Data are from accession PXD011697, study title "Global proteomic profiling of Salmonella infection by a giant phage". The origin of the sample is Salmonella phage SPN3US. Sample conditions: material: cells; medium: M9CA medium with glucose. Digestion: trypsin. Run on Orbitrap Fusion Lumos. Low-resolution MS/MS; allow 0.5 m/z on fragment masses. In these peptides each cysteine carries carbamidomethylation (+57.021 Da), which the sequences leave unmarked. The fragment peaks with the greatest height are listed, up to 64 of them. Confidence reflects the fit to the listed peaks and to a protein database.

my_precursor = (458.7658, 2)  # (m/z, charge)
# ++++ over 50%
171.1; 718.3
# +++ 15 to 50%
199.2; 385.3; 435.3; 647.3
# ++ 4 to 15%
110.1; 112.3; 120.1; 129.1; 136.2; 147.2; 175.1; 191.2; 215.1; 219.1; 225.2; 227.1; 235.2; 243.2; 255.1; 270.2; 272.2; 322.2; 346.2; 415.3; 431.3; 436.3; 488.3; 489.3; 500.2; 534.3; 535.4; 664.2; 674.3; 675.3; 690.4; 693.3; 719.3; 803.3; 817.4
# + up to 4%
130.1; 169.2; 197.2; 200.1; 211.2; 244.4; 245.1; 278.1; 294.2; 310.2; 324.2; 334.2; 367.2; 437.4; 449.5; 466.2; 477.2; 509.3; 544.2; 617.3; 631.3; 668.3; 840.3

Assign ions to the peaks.
175.1 y1 | 272.2 y2 | 385.3 y3 | 500.2 y4 | 647.3 y5 | 718.3 y6 | 817.4 y7 | 199.2 b2 | 270.2 b3 | 255.1 y2-17 | 171.1 a2 | 617.3 a6 | 120.1 F immonium | 719.3 y6 13C

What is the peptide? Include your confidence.
VVAFDLPR [0.99]

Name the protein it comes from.
Uncharacterized protein (SPN3US_0176, G5DER9), residues 95 to 102.

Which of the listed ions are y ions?
y1, y2, y3, y4, y5, y6 and y7.

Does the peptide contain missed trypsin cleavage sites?
No missed sites.

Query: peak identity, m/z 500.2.
m/z 500.2, ion y4, the last 4 residues (DLPR), charge 1+.